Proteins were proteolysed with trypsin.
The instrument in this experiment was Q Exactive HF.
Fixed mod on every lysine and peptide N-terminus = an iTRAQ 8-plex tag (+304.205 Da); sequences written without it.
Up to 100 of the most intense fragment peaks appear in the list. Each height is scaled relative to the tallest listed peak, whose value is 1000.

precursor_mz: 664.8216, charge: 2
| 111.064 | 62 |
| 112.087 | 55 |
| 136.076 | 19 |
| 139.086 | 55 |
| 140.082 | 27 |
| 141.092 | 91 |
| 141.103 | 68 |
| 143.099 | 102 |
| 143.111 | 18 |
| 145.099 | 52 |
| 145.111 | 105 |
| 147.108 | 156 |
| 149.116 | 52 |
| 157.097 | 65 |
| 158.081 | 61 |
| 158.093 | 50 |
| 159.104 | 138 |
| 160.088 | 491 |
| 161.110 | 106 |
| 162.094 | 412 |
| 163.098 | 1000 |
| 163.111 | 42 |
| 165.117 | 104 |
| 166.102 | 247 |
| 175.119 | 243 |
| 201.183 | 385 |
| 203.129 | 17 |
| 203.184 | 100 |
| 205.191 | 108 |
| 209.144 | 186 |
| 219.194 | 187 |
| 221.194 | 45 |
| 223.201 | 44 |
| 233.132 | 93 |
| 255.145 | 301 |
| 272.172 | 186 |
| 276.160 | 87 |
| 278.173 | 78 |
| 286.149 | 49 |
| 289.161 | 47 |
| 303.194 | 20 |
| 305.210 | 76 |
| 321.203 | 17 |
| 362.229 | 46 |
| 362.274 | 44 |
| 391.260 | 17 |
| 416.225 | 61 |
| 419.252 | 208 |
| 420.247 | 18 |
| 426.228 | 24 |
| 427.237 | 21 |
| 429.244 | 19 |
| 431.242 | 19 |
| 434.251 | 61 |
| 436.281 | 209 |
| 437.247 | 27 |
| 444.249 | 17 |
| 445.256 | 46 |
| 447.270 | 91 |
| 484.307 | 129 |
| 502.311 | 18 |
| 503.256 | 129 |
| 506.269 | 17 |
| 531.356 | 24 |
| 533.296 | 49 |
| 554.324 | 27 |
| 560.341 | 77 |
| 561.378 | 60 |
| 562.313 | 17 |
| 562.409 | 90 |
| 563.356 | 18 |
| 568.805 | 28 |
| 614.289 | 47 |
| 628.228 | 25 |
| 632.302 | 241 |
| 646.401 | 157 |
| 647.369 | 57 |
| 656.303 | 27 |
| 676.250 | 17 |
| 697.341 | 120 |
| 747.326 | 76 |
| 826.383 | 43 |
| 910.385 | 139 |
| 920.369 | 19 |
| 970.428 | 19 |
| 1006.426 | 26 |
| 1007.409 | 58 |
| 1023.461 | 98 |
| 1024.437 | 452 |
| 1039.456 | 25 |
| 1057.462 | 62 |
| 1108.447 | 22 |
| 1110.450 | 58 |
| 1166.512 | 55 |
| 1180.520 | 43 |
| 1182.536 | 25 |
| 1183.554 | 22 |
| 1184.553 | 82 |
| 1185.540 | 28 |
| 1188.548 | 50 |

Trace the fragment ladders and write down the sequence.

A precursor at m/z 664.8216 with charge 2+ means a neutral mass of 1327.629 Da.

In the y series, reading runs from the C-terminus and begins at water plus a proton (19.018):
y1 175.119: +156.101 = R
y2 272.172: +97.053 = P
y4 416.225: +144.053 = a gap consistent with G + S
y5 503.256: +87.031 = S
y6 632.302: +129.046 = E
y7 747.326: +115.024 = D
y8 910.385: +163.059 = Y
Final y -> MH+: 418.25 = N with the terminal +304.21

b series, N-terminal end first, starting from the mass of a proton (1.007):
b1 419.252: +418.245 = N with the terminal +304.21
b3 697.341: +278.089 = a gap consistent with D + Y, or F + M, or M + M(+15.99)
b4 826.383: +129.042 = E
b6 970.428: +144.045 = a gap consistent with G + S
b7 1057.462: +87.034 = S
What is left from the last b ion to MH+ less water: 253.16 = a gap consistent with P + R

From b 970.428, y 416.225 and the neutral mass: 57.01 = G

Matched to NYDESGSPR, 1327.631 Da calc.

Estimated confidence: confident, 99%
Peaks accounted for: {"175.119": "y1+ +R", "272.172": "y2+ +P", "416.225": "y4+ +GS", "503.256": "y5+ +S", "632.302": "y6+ +E", "747.326": "y7+ +D", "910.385": "y8+ +Y", "419.252": "b1+ +N", "697.341": "b3+ +YD", "826.383": "b4+ +E", "970.428": "b6+ +SG", "1057.462": "b7+ +S", "158.093": "y1-NH3+", "255.145": "y2-NH3+", "614.289": "y6-H2O+", "1039.456": "b7-H2O+", "391.260": "a1+", "554.324": "a2+", "656.303": "prec-NH3++", "112.087": "immonium R-NH3", "136.076": "immonium Y", "305.210": "whole tag"}